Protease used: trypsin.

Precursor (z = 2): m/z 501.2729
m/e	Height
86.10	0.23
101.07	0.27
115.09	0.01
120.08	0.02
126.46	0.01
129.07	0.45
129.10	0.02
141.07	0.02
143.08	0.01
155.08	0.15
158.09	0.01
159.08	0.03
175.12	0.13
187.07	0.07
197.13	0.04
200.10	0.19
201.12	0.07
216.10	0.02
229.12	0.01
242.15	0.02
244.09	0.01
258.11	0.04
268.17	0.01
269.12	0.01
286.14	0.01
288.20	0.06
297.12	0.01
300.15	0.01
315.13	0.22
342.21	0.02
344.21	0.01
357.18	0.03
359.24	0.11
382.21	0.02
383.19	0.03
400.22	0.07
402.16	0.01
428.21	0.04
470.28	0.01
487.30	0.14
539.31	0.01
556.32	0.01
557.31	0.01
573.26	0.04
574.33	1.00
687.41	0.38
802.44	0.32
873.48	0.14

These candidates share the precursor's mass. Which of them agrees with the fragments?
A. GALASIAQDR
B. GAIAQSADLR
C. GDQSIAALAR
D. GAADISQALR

Answer: D

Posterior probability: 0.99
Annotation:
| m/z | ion |
|---|---|
| 86.10 | immonium L/I |
| 101.07 | a2 |
| 115.09 | internal-AA-28 |
| 129.07 | b2 |
| 143.08 | internal-AA |
| 158.09 | y1-17 |
| 159.08 | internal-AD-28 |
| 175.12 | y1 |
| 187.07 | internal-AD |
| 200.10 | b3 |
| 201.12 | internal-IS |
| 216.10 | internal-SQ |
| 229.12 | internal-DI |
| 258.11 | internal-AAD |
| 288.20 | y2 |
| 297.12 | b4-18 |
| 300.15 | internal-ADI |
| 315.13 | b4 |
| 342.21 | y3-17 |
| 344.21 | y6^2+ |
| 359.24 | y3 |
| 400.22 | a5 |
| 428.21 | b5 |
| 470.28 | y4-17 |
| 487.30 | y4 |
| 556.32 | y5-18 |
| 557.31 | y5-17 |
| 574.33 | y5 |
| 687.41 | y6 |
| 802.44 | y7 |
| 873.48 | y8 |